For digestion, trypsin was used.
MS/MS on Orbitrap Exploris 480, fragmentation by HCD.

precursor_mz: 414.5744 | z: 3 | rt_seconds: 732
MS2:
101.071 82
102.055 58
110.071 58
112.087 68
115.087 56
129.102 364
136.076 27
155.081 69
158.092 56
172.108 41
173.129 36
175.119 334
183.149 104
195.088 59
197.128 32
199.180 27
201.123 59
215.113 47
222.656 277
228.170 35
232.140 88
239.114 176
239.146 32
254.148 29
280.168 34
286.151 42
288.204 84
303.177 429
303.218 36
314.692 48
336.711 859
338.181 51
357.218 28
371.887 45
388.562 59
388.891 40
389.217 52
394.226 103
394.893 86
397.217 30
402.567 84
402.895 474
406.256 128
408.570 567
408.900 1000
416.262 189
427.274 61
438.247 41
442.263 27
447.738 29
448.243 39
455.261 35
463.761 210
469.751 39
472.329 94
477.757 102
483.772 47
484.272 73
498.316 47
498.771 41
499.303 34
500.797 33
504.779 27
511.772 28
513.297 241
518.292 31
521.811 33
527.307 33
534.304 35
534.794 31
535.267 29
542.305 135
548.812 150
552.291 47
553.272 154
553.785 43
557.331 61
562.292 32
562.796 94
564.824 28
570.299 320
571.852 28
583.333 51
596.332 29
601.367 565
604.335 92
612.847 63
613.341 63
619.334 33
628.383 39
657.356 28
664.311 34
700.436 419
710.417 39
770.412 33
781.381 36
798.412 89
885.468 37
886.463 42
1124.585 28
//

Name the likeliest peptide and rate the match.
1. QAVRDIDRLR [firm, 99%]

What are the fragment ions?
101.07	a1
112.09	imm R-17
158.09	y1-17
172.11	a2
175.12	y1
222.66	y3^2
280.17	y4^2
288.20	y2
336.71	y5^2
371.89	y9^3
394.23	y6^2
408.57	precursor-18^3
408.90	precursor-17^3
427.27	y3-17
438.25	b4-17
463.76	y7-17^2
477.76	b8^2
513.30	y8-17^2
521.81	y8^2
534.30	b9^2
542.31	y4-17
548.81	y9-17^2
552.29	b5-18
553.27	b5-17
557.33	y9^2
570.30	b5
770.41	y6-17
781.38	b7-17
798.41	b7